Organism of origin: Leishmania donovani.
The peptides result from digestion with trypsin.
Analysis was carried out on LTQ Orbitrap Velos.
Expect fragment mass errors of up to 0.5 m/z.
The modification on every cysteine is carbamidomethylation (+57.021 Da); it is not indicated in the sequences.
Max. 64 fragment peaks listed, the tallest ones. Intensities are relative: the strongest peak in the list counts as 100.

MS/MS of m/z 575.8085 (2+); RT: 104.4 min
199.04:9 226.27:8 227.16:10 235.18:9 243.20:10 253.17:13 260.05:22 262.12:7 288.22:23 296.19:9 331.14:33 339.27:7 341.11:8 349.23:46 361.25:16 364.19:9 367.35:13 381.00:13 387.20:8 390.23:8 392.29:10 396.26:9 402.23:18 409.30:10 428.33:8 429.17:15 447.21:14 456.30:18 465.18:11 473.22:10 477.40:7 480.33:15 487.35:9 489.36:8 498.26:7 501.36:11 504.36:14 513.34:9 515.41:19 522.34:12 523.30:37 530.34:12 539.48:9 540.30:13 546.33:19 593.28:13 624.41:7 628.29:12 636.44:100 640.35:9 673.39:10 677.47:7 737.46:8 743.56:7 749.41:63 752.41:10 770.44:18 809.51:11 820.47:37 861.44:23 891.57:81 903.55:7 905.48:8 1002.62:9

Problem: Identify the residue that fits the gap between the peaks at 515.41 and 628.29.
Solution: The distance between the peaks is 112.88, which fits the residue mass of leucine or isoleucine (L/I), 113.08.

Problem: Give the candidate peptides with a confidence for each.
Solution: MQAAILNYAR
Estimated probability: 99%

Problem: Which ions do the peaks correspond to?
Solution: 243.20 [b(2)-NH3]; 260.05 [b(2)]; 331.14 [b(3)]; 402.23 [b(4)]; 409.30 [y(3)]; 487.35 [a(5)]; 498.26 [b(5)-NH3]; 515.41 [b(5)]; 523.30 [y(4)]; 628.29 [b(6)]; 636.44 [y(5)]; 749.41 [y(6)]; 820.47 [y(7)]; 891.57 [y(8)]; 905.48 [b(8)]

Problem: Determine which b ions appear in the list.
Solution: b2, b3, b4, b5, b6 and b8.

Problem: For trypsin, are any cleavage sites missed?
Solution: It has none.

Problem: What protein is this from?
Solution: Squalene monooxygenase (CGC21_33685, A0A3S7WSP8), residues 394 to 403; number of other genes with the same peptide: 1.